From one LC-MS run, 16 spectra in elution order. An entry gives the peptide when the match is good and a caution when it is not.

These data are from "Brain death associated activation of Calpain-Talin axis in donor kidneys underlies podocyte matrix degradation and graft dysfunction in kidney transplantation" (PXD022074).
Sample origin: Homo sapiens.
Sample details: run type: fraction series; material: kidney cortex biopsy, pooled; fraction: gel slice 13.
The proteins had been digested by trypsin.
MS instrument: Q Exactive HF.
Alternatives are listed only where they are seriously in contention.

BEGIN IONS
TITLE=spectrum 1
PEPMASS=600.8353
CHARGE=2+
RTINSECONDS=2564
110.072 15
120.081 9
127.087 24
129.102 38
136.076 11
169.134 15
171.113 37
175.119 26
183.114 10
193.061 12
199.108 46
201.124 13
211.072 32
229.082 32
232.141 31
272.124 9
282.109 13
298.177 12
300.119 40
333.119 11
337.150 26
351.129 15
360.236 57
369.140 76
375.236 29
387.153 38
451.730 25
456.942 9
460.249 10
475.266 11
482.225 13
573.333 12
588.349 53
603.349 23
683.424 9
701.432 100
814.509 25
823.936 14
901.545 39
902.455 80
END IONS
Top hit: (ac)-EGASILLDGRK
Certainty: 70%
Neutral mass: 1199.656 Da
Annotated peaks: 129.102 y(1)-H2O | 183.114 SI-H2O internal | 201.124 SI internal | 211.072 b(2)-H2O | 229.082 b(2) | 272.124 a(3) | 282.109 b(3)-H2O | 300.119 b(3) | 360.236 y(3) | 369.140 b(4)-H2O | 387.153 b(4) | 475.266 y(4) | 482.225 b(5)-H2O | 588.349 y(5) | 683.424 y(6)-H2O | 701.432 y(6) | 814.509 y(7) | 901.545 y(8)

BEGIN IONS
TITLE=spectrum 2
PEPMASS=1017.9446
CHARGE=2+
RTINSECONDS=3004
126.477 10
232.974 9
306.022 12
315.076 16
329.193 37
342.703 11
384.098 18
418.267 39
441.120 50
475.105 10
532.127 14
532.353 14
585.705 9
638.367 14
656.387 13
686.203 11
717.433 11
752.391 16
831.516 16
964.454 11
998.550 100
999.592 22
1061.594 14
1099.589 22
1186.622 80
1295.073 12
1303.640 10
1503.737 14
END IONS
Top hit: C(cam)GN(-nh3)C(cam)GPGYSTPLEAMKGPR
Certainty: 40%
Neutral mass: 2033.875 Da
Annotated peaks: 315.076 b(3) | 329.193 y(3) | 475.105 b(4) | 532.127 b(5) | 686.203 b(7) | 752.391 y(14)++ | 998.550 y(9) | 1099.589 y(10) | 1186.622 y(11)

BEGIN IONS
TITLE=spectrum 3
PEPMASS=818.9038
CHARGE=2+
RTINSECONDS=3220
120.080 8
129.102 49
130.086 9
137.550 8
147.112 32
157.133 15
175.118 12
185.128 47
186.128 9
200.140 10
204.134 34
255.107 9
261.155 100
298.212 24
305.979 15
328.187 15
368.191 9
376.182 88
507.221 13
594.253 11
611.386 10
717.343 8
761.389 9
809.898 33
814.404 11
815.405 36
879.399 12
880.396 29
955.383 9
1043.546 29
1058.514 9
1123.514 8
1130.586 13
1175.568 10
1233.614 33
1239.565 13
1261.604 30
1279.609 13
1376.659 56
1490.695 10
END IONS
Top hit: DRLLLATMESMN(deam)GGK
Certainty: 99%
Chemical formula: C67H117N19O24S2; Theoretical neutral mass: 1635.7960 Da; Bond coverage: 9 of 14; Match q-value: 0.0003; Neutral mass: 1635.793 Da; Stretches of unproven order: R2-L5, T7-E9
Annotated peaks: 129.102 y(1)-H2O | 130.086 y(1)-NH3 | 147.112 y(1) | 157.133 LA-CO internal | 185.128 LA internal | 204.134 y(2) | 255.107 b(2)-NH3 | 261.155 y(3) | 298.212 LLA internal | 368.191 b(3)-NH3 | 376.182 y(4) | 507.221 y(5) | 594.253 y(6) | 611.386 b(5) | 717.343 b(13)++ | 761.389 y(14)++ | 809.898 prec-H2O++ | 955.383 y(9) | 1043.546 b(9) | 1130.586 b(10) | 1376.659 b(12) | 1490.695 b(14)

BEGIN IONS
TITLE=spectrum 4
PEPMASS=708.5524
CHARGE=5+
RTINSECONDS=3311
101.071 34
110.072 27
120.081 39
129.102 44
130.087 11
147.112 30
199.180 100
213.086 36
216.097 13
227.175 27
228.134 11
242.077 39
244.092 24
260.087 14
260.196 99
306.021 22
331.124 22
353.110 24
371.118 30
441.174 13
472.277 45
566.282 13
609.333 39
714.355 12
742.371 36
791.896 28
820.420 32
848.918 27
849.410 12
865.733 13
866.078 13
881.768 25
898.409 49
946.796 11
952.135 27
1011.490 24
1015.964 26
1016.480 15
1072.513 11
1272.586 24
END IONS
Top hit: none found
Neutral mass: 3537.726 Da

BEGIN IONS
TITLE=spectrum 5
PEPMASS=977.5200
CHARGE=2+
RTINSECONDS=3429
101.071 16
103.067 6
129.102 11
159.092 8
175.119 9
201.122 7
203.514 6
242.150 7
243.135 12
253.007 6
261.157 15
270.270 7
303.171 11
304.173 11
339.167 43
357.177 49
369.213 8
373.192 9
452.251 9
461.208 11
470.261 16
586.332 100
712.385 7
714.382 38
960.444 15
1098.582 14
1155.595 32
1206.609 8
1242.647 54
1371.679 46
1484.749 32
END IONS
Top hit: LQ(deam)QVELVRTTPMSHWK
Certainty: 35%
Competing matches: LQQ(deam)VELVRTTPMSHWK - 15%; LQQVELVRTTPMSHWK picked at isotope +1 - 10%
Neutral mass: 1953.025 Da
Annotated peaks for the leading candidate: 101.071 immonium Q | 129.102 y(1)-H2O | 159.092 immonium W | 243.135 b(2) | 357.177 Q(deam)QV internal | 452.251 b(4)-H2O | 470.261 b(4) | 712.385 b(6) | 1242.647 y(10) | 1484.749 b(13)

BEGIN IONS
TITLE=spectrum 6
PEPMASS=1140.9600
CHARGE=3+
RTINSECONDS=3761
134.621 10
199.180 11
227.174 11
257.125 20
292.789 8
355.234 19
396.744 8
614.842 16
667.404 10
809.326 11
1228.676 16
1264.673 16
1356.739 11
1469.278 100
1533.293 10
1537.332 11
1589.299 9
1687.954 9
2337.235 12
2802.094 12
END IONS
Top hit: LIQQPQNASMFVNRPALGILPPENFVEKLR picked at isotope +1
Certainty: 55%
Neutral mass: 3419.858 Da (M+1 peak)
Annotated peaks: 199.180 a(2) | 227.174 b(2) | 257.125 QQ internal | 355.234 b(3) | 614.842 y(10)++ | 1228.676 y(10) | 1356.739 y(24)++ | 1469.278 y(26)++ | 1533.293 y(27)++

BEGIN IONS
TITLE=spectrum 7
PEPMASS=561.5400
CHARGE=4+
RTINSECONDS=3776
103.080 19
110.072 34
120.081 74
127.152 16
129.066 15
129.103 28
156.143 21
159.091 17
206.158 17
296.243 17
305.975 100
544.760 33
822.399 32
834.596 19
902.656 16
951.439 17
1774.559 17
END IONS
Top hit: AGDKLQVLDTLHEGWWFAR picked at isotope +1
Certainty: 55%
Neutral mass: 2242.131 Da (M+1 peak)
Annotated peaks: 110.072 immonium H | 120.081 immonium F | 129.066 b(2) | 159.091 immonium W | 544.760 y(8)++ | 822.399 y(6) | 951.439 y(7)

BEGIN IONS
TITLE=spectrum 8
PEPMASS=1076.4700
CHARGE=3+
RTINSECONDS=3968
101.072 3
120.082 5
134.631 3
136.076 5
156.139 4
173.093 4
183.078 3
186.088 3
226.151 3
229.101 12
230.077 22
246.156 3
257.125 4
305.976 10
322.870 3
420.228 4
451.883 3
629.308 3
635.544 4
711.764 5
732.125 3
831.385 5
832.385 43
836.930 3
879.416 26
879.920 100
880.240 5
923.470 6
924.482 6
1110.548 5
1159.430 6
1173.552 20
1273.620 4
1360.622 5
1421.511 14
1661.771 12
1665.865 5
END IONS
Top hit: YREFC(cam)QC(cam)DFDIAGQFDPMIPDAEC(cam)LK picked at isotope +2
Certainty: 60%
Neutral mass: 3226.388 Da (M+2 peak)
Annotated peaks: 101.072 immonium Q | 120.082 immonium F | 136.076 immonium Y | 257.125 AGQ internal | 420.228 y(3) | 832.385 y(7) | 1159.430 b(8) | 1173.552 y(10) | 1421.511 b(10)

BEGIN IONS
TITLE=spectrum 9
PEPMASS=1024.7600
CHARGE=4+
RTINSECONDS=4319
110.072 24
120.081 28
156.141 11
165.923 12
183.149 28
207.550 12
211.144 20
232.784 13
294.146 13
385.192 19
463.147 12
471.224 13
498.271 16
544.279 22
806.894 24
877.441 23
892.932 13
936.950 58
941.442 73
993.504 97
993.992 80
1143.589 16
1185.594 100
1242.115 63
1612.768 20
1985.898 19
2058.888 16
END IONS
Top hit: AFITHGGANGIYEAIYHGIPMVGIPLFADQPDNIAHM(ox)K picked at isotope +1
Certainty: 55%
Competing matches: AFITHGGAN(deam)GIYEAIYHGIPMVGIPLFADQPDNIAHM(ox)K - 5%
The extra dalton could be deamidation or an isotope peak.
Neutral mass: 4095.011 Da (M+1 peak)
Annotated peaks for the leading candidate: 110.072 immonium H | 120.081 immonium F | 183.149 IP-CO internal | 211.144 IP internal | 294.146 y(2) | 471.224 y(8)++ | 498.271 PMVGI internal | 806.894 y(14)++ | 877.441 y(8)-CH4SO | 936.950 b(18)++ | 941.442 y(8) | 993.504 b(19)++ | 1185.594 b(23)++ | 1242.115 b(24)++ | 1612.768 y(14)

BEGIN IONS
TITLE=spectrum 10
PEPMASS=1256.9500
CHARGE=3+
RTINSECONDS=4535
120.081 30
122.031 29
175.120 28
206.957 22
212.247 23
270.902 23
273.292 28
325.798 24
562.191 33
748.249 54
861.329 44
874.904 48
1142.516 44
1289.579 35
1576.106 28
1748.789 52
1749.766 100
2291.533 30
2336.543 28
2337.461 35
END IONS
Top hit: QHEADADLINAGKETVTILPGASFFSSDESFAMIR picked at isotope +1
Certainty: 55%
Competing matches: QHEADADLIN(deam)AGKETVTILPGASFFSSDESFAMIR - 5%
The extra dalton could be deamidation or an isotope peak.
Neutral mass: 3767.828 Da (M+1 peak)
Annotated peaks for the leading candidate: 120.081 immonium F | 175.120 y(1) | 874.904 y(16)++ | 1142.516 y(10) | 1289.579 y(11) | 1748.789 y(16)

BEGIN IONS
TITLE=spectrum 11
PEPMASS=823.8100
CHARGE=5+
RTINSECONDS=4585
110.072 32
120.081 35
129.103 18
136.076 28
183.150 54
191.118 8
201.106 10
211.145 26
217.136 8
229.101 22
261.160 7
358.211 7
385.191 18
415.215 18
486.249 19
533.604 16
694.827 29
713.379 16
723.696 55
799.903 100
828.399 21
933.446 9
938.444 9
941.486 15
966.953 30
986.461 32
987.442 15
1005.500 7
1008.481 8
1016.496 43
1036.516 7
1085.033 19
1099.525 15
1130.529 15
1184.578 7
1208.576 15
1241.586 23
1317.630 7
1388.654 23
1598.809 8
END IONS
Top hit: AFITHGGMNGIYEAIYHGVPMVGVPIFGDQLDNIAHMK picked at isotope +2
Certainty: 90%
Chemical formula: C187H282N48O51S3; Theoretical neutral mass: 4112.0111 Da; Bond coverage: 16 of 37; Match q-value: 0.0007; Neutral mass: 4114.014 Da (M+2 peak); Stretches of unproven order: A1-G10, Y12-H17, P20-M21, V22-G23, P25-I26, D29-Q30, N33-I34, H36-K38
Annotated peaks: 110.072 immonium H | 120.081 immonium F | 129.103 y(1)-H2O | 136.076 immonium Y | 183.150 PI-CO internal | 191.118 a(2) | 201.106 b(2)-H2O | 211.145 PI internal | 229.101 PM internal | 261.160 FI internal | 358.211 PIF internal | 385.191 GVPM internal | 415.215 y(3) | 486.249 y(4) | 533.604 y(14)+++ | 694.827 y(12)++ | 713.379 y(6) | 799.903 y(14)++ | 828.399 y(7) | 938.444 b(17)++ | 941.486 y(8) | 966.953 b(18)++ | 986.461 b(10) | 1005.500 y(27)+++ | 1016.496 b(19)++ | 1099.525 b(11) | 1130.529 b(21)++ | 1184.578 y(10) | 1208.576 b(23)++ | 1241.586 y(11) | 1388.654 y(12) | 1598.809 y(14)

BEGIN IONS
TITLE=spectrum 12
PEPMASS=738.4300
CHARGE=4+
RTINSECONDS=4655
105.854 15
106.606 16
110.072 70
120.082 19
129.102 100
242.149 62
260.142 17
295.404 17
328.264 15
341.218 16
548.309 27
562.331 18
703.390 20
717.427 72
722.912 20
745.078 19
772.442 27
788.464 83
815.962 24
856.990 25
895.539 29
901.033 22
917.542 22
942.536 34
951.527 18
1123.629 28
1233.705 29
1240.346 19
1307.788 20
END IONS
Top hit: ELNRLGVLIDLAHVSVATMKATLQLSR picked at isotope +2
Certainty: 90%
Chemical formula: C129H226N38O38S; Theoretical neutral mass: 2947.6641 Da; Bond coverage: 11 of 26; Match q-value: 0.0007; Neutral mass: 2949.691 Da (M+2 peak); Stretches of unproven order: E1-L8, I9-D10, V16-A17, M19-K20, T22-R27
Annotated peaks: 110.072 immonium H | 242.149 LQ internal | 260.142 MK internal | 562.331 b(10)++ | 703.390 y(13)++ | 717.427 y(6) | 722.912 b(13)++ | 772.442 b(14)++ | 788.464 y(7) | 815.962 b(15)++ | 856.990 y(16)++ | 895.539 b(8) | 901.033 b(17)++ | 942.536 b(18)-H2O++ | 951.527 b(18)++ | 1123.629 b(10) | 1307.788 b(12)

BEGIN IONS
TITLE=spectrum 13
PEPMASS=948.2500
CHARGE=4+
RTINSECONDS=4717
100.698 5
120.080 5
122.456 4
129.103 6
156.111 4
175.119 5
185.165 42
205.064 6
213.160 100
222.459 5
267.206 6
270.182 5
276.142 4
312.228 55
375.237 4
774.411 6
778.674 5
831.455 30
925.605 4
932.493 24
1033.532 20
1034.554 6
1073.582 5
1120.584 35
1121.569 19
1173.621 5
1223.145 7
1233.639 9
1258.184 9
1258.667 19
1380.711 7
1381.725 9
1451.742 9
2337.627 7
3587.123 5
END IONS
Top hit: VLVIGM(ox)GNSGTDIAVEASHLAEKVFLSTTGGGWVISR picked at isotope +2
Certainty: 75%
Competing matches: VLVIGM(ox)GN(deam)SGTDIAVEASHLAEKVFLSTTGGGWVISR picked at isotope +1 - 10%
The extra dalton could be deamidation or an isotope peak.
Neutral mass: 3788.971 Da (M+2 peak)
Annotated peaks for the leading candidate: 120.080 immonium F | 175.119 y(1) | 185.165 a(2) | 205.064 GM(ox) internal | 213.160 b(2) | 270.182 VIG internal | 312.228 b(3) | 375.237 y(3) | 774.411 y(7) | 831.455 y(8) | 932.493 y(9) | 1033.532 y(10) | 1120.584 y(11) | 1233.639 y(12) | 1258.184 y(24)++ | 1380.711 y(13) | 1381.725 y(13) iso1

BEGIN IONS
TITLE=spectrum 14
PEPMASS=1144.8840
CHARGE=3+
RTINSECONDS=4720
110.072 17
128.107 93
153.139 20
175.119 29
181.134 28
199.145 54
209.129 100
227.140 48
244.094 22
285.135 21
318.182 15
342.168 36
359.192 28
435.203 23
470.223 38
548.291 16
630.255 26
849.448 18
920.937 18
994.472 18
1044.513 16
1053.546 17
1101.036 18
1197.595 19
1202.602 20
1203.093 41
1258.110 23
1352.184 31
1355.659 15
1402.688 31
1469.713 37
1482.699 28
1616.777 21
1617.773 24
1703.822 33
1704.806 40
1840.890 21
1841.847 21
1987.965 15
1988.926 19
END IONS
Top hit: (ac)-LADQC(cam)TGLQGFLVFHSFGGGTGSGFTSLLMER
Certainty: 90%
Chemical formula: C152H230N40O47S2; Theoretical neutral mass: 3431.6278 Da; Bond coverage: 17 of 31; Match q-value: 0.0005; Neutral mass: 3431.630 Da; Stretches of unproven order: L1-A2, T6-Q9, G10-V13, G20-T21, G22-S23, G24-F25, T26-L28, M30-E31
Annotated peaks: 110.072 immonium H | 128.107 a(1) | 175.119 y(1) | 199.145 a(2) | 209.129 b(2)-H2O | 227.140 b(2) | 244.094 DQ internal | 285.135 FH internal | 318.182 GFL internal | 342.168 b(3) | 435.203 y(3) | 470.223 b(4) | 548.291 y(4) | 630.255 b(5) | 849.448 y(7) | 920.937 y(18)++ | 994.472 y(19)++ | 1053.546 y(9) | 1197.595 y(11) | 1202.602 y(23)++ | 1258.110 y(24)-NH3++ | 1355.659 y(13) | 1469.713 y(15) | 1616.777 y(16) | 1617.773 y(16) iso1 | 1703.822 y(17) | 1840.890 y(18) | 1987.965 y(19)

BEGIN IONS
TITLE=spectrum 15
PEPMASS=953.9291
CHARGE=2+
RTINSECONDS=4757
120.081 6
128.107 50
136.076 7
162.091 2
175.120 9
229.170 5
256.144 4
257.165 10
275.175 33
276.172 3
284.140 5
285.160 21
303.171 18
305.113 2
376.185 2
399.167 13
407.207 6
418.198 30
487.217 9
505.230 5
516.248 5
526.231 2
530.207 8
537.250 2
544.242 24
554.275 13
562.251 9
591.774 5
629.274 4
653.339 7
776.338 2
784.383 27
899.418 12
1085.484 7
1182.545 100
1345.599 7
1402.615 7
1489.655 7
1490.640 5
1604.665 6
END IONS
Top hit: (ac)-IFDSGYPWDMVFMTR
Certainty: 85%
Chemical formula: C89H123N19O24S2; Theoretical neutral mass: 1905.8430 Da; Bond coverage: 12 of 14; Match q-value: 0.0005; Neutral mass: 1905.844 Da; Stretches of unproven order: I1-F2, M13-T14
Annotated peaks: 120.081 immonium F | 128.107 a(1) | 136.076 immonium Y | 175.120 y(1) | 256.144 PW-CO internal | 275.175 a(2) | 284.140 PW internal | 285.160 b(2)-H2O | 303.171 b(2) | 399.167 PWD internal | 407.207 y(3) | 418.198 b(3) | 487.217 b(4)-H2O | 505.230 b(4) | 530.207 PWDM internal | 537.250 y(4)-NH3 | 544.242 b(5)-H2O | 554.275 y(4) | 562.251 b(5) | 591.774 y(9)++ | 629.274 PWDMV internal | 653.339 y(5) | 776.338 PWDMVF internal | 784.383 y(6) | 899.418 y(7) | 1085.484 y(8) | 1182.545 y(9) | 1345.599 y(10) | 1402.615 y(11) | 1489.655 y(12) | 1604.665 y(13)

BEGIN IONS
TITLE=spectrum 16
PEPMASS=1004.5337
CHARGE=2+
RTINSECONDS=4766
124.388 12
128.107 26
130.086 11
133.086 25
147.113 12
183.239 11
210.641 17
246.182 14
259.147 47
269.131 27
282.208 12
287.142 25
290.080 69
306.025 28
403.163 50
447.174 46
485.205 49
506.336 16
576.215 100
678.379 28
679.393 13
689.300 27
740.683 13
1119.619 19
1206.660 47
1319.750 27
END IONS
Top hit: (ac)-IMC(cam)EILSSLQIGDFLVK
Certainty: 90%
Chemical formula: C90H150N20O27S2; Theoretical neutral mass: 2007.0421 Da; Bond coverage: 10 of 16; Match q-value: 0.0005; Neutral mass: 2007.053 Da; Stretches of unproven order: I1-M2, S8-I11, G12-D13, F14-L15
Annotated peaks: 128.107 a(1) | 130.086 y(1)-NH3 | 147.113 y(1) | 246.182 y(2) | 259.147 a(2) | 269.131 b(2)-H2O | 287.142 b(2) | 290.080 C(cam)E internal | 403.163 C(cam)EI internal | 447.174 b(3) | 506.336 y(4) | 576.215 b(4) | 678.379 y(6) | 689.300 b(5) | 1119.619 y(10) | 1206.660 y(11) | 1319.750 y(12)